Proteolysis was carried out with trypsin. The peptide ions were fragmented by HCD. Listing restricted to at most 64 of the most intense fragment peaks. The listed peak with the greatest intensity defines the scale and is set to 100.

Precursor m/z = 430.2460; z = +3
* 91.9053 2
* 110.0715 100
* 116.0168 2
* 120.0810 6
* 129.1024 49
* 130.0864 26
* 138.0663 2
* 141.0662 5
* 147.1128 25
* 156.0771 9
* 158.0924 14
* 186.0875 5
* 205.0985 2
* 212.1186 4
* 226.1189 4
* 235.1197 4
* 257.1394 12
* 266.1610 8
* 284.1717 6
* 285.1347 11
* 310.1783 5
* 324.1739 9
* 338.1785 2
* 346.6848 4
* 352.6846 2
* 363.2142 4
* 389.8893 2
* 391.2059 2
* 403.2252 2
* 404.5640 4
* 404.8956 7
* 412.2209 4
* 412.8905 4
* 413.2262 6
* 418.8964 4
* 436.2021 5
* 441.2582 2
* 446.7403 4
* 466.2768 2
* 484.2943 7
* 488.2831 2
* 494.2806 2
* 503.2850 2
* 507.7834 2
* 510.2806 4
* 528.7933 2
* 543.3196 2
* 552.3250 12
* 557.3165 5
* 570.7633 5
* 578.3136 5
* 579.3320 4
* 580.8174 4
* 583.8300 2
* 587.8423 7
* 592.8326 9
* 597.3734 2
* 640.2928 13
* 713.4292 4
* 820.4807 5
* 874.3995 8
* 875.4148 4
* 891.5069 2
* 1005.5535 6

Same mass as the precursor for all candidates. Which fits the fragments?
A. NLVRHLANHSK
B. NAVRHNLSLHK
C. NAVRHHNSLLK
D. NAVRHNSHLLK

B, that is, NAVRHNLSLHK.

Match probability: 0.99
Fragment matches: immonium H = 110.0715; y1-H2O = 129.1024; y1-NH3 = 130.0864; y1 = 147.1128; a2 = 158.0924; b2 = 186.0875; y2-H2O = 266.1610; y2 = 284.1717; b6++ = 346.6848; b7++ = 403.2252; b4 = 441.2582; b8++ = 446.7403; y4-H2O = 466.2768; y4 = 484.2943; b9-H2O++ = 494.2806; b9++ = 503.2850; y9-H2O++ = 543.3196; y9++ = 552.3250; b5 = 578.3136; y10-NH3++ = 579.3320; y10++ = 587.8423; y5 = 597.3734; b9 = 1005.5535
Probable co-eluting peptide: HFKPHGFSSDK, charge 3, m/z 429.55; its peaks: b2 = 285.1347; y4 = 436.2021; b4 = 510.2806; y6 = 640.2928; y8 = 874.3995